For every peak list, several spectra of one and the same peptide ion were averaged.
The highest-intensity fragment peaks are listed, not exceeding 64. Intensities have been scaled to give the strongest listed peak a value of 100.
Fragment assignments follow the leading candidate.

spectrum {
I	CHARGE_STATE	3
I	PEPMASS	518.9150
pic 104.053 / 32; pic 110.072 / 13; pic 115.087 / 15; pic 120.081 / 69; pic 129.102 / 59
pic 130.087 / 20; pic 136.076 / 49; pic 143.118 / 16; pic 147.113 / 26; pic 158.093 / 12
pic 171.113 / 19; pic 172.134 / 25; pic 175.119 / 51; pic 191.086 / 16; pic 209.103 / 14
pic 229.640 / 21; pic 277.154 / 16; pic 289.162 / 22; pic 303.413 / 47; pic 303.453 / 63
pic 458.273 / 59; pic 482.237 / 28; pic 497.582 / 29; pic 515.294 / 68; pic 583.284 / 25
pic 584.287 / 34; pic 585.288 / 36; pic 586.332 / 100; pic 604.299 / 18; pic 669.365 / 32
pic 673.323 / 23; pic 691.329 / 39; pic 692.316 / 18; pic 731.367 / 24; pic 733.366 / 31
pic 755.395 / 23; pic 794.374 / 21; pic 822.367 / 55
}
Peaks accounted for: 175.119 y1 +R | 458.273 y4 +PSV | 229.640 y4(2+) | 515.294 y5 +G | 586.332 y6 +A | 733.366 y7 +M(ox) | 604.299 b4 | 691.329 b5 +S | 822.367 b6 +M | 158.093 y1-NH3 | 669.365 y7-CH4SO | 673.323 b5-H2O | 794.374 a6 | 497.582 prec-CH4SO(3+) | 104.053 Imm-M | 120.081 Imm-F
Interpretation: NRWFSMM(ox)AGPSVR 98%
Explained intensity: 52%
Order not fixed by the main ion series: N1-F4, P10-V12

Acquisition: Sample source (organism): Escherichia coli. Fragmentation: HCD.